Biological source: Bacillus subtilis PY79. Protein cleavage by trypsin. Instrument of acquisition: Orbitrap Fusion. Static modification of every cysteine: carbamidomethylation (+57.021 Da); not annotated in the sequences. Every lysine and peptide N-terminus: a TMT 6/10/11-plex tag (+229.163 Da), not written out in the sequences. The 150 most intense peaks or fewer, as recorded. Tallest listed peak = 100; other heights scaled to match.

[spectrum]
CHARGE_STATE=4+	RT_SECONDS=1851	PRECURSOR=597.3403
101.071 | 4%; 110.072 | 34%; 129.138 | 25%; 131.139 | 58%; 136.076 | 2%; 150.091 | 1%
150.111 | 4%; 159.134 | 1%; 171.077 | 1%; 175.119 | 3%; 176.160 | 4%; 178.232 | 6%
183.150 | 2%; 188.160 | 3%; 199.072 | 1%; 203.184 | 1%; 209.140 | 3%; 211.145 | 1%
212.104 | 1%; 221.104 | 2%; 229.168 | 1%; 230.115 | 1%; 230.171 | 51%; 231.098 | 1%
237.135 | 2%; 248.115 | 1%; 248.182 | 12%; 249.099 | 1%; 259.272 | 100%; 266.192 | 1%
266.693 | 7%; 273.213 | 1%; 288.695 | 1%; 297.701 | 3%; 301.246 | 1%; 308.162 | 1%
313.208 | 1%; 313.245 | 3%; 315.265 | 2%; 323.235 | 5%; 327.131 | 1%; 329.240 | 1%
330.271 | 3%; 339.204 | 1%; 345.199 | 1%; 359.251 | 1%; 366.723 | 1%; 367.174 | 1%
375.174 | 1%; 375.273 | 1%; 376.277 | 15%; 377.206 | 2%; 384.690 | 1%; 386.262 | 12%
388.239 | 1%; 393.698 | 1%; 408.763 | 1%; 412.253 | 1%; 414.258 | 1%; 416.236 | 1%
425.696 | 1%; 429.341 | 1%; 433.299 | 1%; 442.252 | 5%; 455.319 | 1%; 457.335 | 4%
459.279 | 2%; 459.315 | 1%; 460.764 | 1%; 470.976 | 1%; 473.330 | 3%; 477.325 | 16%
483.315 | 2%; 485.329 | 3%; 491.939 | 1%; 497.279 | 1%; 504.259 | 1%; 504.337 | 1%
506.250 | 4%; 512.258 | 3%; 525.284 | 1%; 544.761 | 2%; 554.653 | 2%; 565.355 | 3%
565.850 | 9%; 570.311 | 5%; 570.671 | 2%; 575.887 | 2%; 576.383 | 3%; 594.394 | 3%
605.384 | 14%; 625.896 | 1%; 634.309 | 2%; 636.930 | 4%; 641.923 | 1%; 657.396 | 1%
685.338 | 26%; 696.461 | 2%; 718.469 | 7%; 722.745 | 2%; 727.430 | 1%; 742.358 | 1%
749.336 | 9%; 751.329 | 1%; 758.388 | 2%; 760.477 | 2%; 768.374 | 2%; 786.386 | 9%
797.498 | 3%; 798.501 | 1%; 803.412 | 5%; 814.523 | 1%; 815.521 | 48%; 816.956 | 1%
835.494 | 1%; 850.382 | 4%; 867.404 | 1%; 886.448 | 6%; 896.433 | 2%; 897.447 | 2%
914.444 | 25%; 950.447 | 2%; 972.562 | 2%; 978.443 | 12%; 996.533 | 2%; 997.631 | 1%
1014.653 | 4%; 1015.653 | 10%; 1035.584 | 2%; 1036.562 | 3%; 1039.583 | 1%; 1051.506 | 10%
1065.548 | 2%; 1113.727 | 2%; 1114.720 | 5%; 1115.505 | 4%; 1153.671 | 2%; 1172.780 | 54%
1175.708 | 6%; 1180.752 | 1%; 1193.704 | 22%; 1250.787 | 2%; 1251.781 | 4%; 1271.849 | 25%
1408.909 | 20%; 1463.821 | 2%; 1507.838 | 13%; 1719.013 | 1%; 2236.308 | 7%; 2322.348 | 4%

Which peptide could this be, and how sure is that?
M[Oxidation]EQDTQHVKPLQTK
Match confidence: firm, 99%

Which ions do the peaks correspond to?
101.071 [immonium Q], 110.072 [immonium H], 129.138 [reporter ion], 131.139 [reporter ion], 230.171 [whole tag], 339.204 [internal PLQ], 359.251 [y1-NH3], 367.174 [internal TQH], 376.277 [y1], 377.206 [b1], 442.252 [b2-CH4SO], 459.315 [y2-H2O], 477.325 [y2], 506.250 [b2], 570.311 [b3-CH4SO], 594.394 [internal HVK], 605.384 [y3], 634.309 [b3], 685.338 [b4-CH4SO], 696.461 [internal KPLQ], 718.469 [y4], 749.336 [b4], 760.477 [y9-NH3²⁺], 786.386 [b5-CH4SO], 815.521 [y5], 850.382 [b5], 914.444 [b6-CH4SO], 950.447 [a6], 978.443 [b6], 1051.506 [b7-CH4SO], 1115.505 [b7], 1172.780 [y6], 1271.849 [y7], 1408.909 [y8], 1507.838 [b9-CH4SO]

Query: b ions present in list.
b1, b2, b3, b4, b5, b6 and b7.